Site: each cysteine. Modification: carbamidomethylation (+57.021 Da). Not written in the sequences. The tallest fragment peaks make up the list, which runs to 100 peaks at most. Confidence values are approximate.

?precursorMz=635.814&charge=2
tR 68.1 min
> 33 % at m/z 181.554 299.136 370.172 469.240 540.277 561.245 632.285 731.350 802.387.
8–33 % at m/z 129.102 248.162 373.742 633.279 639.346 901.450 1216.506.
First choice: (ac)-AAGGAVAVAPECR (prob. 99%)
Modifications: acetylation on the N-terminus; Formula: C52H87N17O18S; Share of listed intensity explained: 80%; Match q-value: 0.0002; Species: Mus musculus; Measured neutral mass: 1269.613 Da
Matched peaks:
mz,ion
561.245,y4
632.285,y5
731.350,y6
802.387,y7
901.450,y8
299.136,b4
370.172,b5
469.240,b6
540.277,b7
639.346,b8

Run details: Sample species: Mus musculus. Immortalized mouse bone-marrow-derived macrophages were stimulated with hexa-acylated Kdo2-lipid A or tetra-acylated lipid IVa extracellularly, by transfection, or by Pam3CSK4 priming followed by transfection (non-canonical inflammasome stimulation), and profiled by label-free proteomics. These runs are a pilot comparing acyloxyacyl hydrolase (AOAH) knockout and wild-type macrophages under double stimulation with Kdo2-lipid A. Sample conditions: strain: immortalized bone-marrow-derived macrophages (iBMDM); material: cells; genotype: AOAH knockout; treatment: Pam3CSK4 priming then transfected Kdo2-lipid A (double stimulation); time: 6 h priming then 24 h transfection. The proteins had been digested by trypsin. Instrument and fragmentation method: LTQ Orbitrap Elite, HCD.